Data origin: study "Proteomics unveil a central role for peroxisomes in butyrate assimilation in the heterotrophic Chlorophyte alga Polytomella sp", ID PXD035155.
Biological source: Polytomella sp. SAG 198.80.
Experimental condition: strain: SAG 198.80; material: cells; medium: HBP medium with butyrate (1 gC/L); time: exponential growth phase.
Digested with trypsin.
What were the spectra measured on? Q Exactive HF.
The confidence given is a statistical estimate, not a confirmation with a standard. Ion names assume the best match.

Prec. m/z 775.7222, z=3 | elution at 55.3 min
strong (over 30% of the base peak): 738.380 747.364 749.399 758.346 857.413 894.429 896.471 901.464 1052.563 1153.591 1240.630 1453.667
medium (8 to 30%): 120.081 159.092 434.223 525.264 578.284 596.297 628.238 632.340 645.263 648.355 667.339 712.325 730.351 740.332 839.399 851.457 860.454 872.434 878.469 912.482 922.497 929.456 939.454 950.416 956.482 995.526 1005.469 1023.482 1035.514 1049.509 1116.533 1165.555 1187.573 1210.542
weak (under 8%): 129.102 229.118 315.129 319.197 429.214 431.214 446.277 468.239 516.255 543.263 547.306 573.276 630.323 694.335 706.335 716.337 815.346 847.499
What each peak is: 120.081 Imm-F, 129.102 y1-H2O, 159.092 Imm-W, 229.118 int. DI, 315.129 int. AGAD, 319.197 y3, 431.214 int. TTLD, 434.223 y4, 547.306 y5, 645.263 b7, 648.355 y6, 730.351 a8, 740.332 b8-H2O, 749.399 y7, 758.346 b8, 839.399 b9-H2O, 857.413 b9, 878.469 y8-H2O, 896.471 y8, 956.482 b10, 995.526 y9, 1052.563 y10, 1240.630 y12
Peptide call: WGSAGADIVVESTGVFTTLDTAK
How sure: very strong
Alternative assignments: none close
Modified residues: none
Chemical formula: C103H161N25O36
Calculated monoisotopic mass: 2324.1536 Da
Precursor mass error: -3.8 ppm
Backbone bonds with an ion: 13 of 22